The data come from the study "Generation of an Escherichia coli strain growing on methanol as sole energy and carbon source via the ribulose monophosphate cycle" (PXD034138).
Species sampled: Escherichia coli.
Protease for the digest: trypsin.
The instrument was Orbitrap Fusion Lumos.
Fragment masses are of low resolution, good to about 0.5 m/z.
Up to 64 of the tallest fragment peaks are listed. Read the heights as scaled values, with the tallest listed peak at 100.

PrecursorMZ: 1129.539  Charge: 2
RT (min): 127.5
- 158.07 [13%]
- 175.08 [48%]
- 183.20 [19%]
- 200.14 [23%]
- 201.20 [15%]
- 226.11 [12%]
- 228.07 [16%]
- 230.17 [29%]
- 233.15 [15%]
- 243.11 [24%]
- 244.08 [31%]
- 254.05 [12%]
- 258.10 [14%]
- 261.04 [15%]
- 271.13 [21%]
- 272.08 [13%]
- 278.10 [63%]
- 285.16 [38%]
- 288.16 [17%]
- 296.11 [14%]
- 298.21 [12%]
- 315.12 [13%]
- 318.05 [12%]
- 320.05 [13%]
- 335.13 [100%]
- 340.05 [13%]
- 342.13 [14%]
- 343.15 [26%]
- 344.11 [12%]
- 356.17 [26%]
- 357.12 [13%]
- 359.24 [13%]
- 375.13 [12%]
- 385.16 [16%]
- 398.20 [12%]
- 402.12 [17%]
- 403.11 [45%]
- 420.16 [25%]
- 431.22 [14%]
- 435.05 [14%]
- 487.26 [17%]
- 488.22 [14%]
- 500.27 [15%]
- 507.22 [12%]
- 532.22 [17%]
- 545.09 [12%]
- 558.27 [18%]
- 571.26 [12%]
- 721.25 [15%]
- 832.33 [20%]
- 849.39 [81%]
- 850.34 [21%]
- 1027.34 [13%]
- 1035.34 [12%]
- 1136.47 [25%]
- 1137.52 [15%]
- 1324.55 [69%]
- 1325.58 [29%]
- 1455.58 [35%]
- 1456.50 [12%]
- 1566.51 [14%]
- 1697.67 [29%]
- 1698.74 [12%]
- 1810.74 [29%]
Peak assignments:
- 175.08: y1
- 288.16: y2
- 359.24: y3
- 487.26: y4
- 558.27: y5
- 721.25: y6
- 849.39: y7
- 1035.34: y9
- 1136.47: y10
- 1324.55: y12
- 1455.58: y13
- 1697.67: y15
- 1810.74: y16
- 278.10: b2
- 335.13: b3
- 158.07: y1-NH3
- 271.13: y2-NH3
- 342.13: y3-NH3
- 832.33: y7-NH3
- 261.04: b2-NH3
- 318.05: b3-NH3
- 431.22: b4-NH3
- 420.16: a4
- 850.34: y7 iso1
- 1137.52: y10 iso1
- 1325.58: y12 iso1
- 1456.50: y13 iso1
- 1698.74: y15 iso1
Hits:
#1 YNGILNQMGMTADQYAQALR (confidence 99%)
PTMs: none; Monoisotopic mass: 2257.0620 Da; Explained intensity: 56%; Bond coverage: 15 of 19; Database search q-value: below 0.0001; Taxon: Escherichia coli; Residues whose order the peaks leave open: Y1-N2, N6-Q7, G9-M10, A12-D13